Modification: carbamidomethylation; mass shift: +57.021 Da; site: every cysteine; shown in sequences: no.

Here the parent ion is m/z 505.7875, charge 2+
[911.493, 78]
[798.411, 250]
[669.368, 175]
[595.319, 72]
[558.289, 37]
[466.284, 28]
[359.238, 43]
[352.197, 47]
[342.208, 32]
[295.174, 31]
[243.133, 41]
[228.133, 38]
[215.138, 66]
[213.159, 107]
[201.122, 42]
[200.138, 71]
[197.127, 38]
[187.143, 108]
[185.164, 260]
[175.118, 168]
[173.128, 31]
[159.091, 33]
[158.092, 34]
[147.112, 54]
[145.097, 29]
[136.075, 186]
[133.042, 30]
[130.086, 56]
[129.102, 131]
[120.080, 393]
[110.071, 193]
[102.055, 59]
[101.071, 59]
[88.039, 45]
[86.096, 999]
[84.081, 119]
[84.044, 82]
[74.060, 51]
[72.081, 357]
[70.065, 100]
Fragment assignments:
175.12 → y1
359.24 → y3
669.37 → y5
798.41 → y6
911.49 → y7
213.16 → b2
158.09 → y1-NH3
185.16 → a2
215.14 → int. LE-CO
243.13 → int. LE
72.08 → imm(V)
84.04 → imm(E-H2O)
86.10 → imm(L/I)
102.06 → imm(E)
120.08 → imm(F)
136.08 → imm(Y)
Top candidate: VLEYFAIR, firm, 99%
Bond coverage: 5 of 7; Protein: Lon protease homolog 2, peroxisomal (MEDL_45460, A0A8S3TQY6); Location: 359-366; Precursor neutral mass: 1009.560 Da; Order taken from the database: Y4-F5, A6-I7

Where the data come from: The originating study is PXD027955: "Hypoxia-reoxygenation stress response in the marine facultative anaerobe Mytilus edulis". Source species: Mytilus edulis. The sample: material: digestive gland mitochondria; extract: phosphoprotein enrichment; treatment: hypoxia-reoxygenation (10 min anoxia, 15 min reoxygenation). Peptides were produced with trypsin as the protease. Analysis was carried out on Q Exactive.